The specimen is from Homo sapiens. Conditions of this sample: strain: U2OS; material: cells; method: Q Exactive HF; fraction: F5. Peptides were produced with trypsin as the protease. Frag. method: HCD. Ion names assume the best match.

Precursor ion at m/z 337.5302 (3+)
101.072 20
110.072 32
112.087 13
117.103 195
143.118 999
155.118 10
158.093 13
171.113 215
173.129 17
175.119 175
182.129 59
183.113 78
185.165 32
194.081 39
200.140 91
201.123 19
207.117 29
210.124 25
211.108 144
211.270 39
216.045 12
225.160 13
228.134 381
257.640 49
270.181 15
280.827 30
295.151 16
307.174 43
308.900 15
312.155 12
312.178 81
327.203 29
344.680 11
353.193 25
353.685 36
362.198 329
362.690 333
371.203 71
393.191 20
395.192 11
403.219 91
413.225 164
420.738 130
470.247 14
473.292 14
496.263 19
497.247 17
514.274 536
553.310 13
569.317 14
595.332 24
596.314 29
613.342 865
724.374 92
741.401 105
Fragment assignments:
Imm-Q	101.072
Imm-H	110.072
Imm-R-NH3	112.087
a(2)	143.118
y(1)-NH3	158.093
b(2)	171.113
internal-VT-CO	173.129
y(1)	175.119
internal-VT-H2O	183.113
internal-VQ-CO	200.140
internal-VT	201.123
y(3)++	207.117
internal-VQ	228.134
y(4)++	257.640
b(3)	270.181
y(7)+++	280.827
y(2)-NH3	295.151
y(5)++	307.174
y(2)	312.178
internal-VQV	327.203
y(6)-H2O++	362.198
y(6)-NH3++	362.690
y(6)++	371.203
y(3)	413.225
y(7)++	420.738
y(4)-H2O	496.263
y(4)-NH3	497.247
y(4)	514.274
y(5)-H2O	595.332
y(5)-NH3	596.314
y(5)	613.342
y(6)-NH3	724.374
y(6)	741.401
Candidates:
  GLVQVTTHR, probability 99%
Modified residues: none
Molecular formula: C43H75N15O13
Calculated monoisotopic mass: 1009.5669 Da
Precursor mass error: +1.9 ppm
Matched intensity: 86%
Protein: Zinc finger CCCH domain-containing protein 3 (ZC3H3, Q8IXZ2)
Residues: 497-505
Organism: Homo sapiens
Measured neutral mass: 1009.569 Da